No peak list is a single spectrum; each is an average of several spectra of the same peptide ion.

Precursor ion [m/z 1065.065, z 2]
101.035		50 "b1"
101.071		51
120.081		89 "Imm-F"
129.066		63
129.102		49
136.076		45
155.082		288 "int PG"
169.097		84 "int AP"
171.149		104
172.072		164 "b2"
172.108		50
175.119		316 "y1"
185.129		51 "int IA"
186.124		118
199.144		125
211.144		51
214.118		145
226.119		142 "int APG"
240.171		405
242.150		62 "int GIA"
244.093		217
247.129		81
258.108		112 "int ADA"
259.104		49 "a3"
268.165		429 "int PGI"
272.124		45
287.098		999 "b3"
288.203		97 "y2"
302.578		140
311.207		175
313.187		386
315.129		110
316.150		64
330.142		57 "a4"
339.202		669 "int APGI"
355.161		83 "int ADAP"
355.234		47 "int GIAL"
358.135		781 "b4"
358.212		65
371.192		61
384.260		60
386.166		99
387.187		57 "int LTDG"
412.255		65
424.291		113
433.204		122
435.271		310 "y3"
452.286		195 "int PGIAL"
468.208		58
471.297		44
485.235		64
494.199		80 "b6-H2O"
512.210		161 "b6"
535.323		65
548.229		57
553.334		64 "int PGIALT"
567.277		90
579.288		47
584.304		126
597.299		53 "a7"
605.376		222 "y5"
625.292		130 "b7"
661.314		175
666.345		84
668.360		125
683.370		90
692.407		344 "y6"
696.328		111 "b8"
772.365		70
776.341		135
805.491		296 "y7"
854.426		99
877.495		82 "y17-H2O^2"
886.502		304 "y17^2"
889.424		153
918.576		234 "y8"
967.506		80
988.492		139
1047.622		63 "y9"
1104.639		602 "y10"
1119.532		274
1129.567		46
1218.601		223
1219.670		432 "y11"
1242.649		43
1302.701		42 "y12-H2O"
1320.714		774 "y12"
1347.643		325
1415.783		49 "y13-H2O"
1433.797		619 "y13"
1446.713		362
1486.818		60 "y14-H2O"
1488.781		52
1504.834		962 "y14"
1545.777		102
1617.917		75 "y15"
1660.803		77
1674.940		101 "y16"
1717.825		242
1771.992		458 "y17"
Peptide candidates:
#1 [Carbamyl]-GADAPGIALTDGEILSGIFLR	0.99
Modifications: carbamylation on the N-terminus; Monoisotopic mass: 2128.1164 Da; Cleavages seen: 19 of 20; Source protein: Formate dehydrogenase-O major subunit (fdoG, P32176); Residues: 639-659

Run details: Sampled organism(s): Escherichia coli. Fragmentation | HCD.